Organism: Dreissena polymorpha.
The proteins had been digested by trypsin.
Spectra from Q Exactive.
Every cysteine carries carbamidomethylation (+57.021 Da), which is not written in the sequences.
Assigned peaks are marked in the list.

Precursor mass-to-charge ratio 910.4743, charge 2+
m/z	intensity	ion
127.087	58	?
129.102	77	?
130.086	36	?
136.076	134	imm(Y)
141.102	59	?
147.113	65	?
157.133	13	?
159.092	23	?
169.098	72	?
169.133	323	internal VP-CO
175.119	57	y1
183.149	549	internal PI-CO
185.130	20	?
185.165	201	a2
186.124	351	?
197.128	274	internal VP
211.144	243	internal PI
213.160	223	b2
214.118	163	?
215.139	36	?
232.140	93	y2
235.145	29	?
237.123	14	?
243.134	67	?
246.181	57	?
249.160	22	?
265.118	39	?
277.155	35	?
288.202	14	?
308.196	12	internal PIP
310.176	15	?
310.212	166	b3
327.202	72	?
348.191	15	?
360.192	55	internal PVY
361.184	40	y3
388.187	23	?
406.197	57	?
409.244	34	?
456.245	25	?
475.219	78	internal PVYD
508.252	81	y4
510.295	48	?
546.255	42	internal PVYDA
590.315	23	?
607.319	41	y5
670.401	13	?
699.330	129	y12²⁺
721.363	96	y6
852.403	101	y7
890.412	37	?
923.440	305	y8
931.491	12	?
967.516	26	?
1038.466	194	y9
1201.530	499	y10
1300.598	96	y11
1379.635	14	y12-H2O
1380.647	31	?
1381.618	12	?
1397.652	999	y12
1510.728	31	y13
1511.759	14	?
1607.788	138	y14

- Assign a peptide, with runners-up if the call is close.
  IVPIPVYDAMNVFEGR, 99%
Probable co-eluting peptide: NVLEYLAITEVVDRM(ox)EDLVTYVK (3+, m/z 910.14): y1 147.113, b2 214.118, y2 246.181, b3 327.202, y3 409.244, b4 456.245, y4 510.295